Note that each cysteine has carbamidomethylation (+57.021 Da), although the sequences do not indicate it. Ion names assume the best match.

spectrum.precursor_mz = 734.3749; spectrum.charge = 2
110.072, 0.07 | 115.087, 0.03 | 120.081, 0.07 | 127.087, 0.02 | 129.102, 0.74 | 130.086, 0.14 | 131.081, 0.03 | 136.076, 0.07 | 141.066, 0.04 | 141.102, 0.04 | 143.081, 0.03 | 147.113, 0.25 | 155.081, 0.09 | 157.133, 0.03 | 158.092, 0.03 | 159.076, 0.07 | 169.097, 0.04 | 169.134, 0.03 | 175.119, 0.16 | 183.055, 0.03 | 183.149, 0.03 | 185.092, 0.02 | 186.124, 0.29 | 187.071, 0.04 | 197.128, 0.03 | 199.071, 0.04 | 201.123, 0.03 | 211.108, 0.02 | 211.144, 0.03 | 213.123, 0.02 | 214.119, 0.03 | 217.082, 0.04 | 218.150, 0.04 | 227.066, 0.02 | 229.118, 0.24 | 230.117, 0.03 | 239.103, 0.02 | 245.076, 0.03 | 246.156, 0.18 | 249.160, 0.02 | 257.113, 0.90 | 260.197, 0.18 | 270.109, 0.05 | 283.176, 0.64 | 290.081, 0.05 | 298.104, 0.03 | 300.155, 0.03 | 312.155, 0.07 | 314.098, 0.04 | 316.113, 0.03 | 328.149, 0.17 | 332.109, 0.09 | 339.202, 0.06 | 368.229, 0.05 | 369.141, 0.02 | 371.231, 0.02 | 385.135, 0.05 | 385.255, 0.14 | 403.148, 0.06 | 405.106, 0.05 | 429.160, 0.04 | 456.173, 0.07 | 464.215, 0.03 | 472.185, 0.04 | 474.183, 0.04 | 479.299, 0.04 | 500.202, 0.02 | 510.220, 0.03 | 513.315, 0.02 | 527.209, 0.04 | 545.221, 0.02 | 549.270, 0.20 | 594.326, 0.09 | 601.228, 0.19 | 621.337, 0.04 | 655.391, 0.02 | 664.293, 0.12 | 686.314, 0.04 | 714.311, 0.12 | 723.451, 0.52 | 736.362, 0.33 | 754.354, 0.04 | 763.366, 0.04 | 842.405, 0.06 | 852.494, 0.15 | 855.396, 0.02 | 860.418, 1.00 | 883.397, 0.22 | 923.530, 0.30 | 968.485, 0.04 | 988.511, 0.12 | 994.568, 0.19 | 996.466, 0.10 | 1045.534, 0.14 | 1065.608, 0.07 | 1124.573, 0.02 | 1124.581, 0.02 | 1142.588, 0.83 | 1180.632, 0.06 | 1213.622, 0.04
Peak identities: 175.12 -> y1 +R; 385.26 -> y3 +PL; 513.32 -> y4 +Q; 723.45 -> y6 +PL; 852.49 -> y7 +E; 923.53 -> y8 +A; 994.57 -> y9 +A; 1065.61 -> y10 +A; 1180.63 -> y11 +D; 159.08 -> b2 +AS; 403.15 -> b4 +ED; 474.18 -> b5 +A; 545.22 -> b6 +A; 158.09 -> y1-NH3; 368.23 -> y3-NH3; 141.07 -> b2-H2O; 270.11 -> b3-H2O; 385.14 -> b4-H2O; 456.17 -> b5-H2O; 527.21 -> b6-H2O; 131.08 -> a2
Peptide call: ASEDAAAEPLQPLR
Est. probability: 0.99
Modified residues: none
Calculated monoisotopic mass: 1466.7365 Da
Matched intensity: 19%
Neutral mass: 1466.735 Da
Stretches of unproven order: A1-S2, P9-L10, P12-L13

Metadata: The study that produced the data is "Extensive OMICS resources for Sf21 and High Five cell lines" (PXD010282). The study's record names Spodoptera frugiperda and Trichoplusia ni. Sample conditions: strain: Sf21; material: cells; extract: tryptic peptides, high pH reversed-phase prefractionated; method: MaxQuant Andromeda peak list, HCD FTMS. Protein digestion was performed with trypsin. Fragment m/z values are singly charged equivalents where a charge could be assigned, and as recorded otherwise.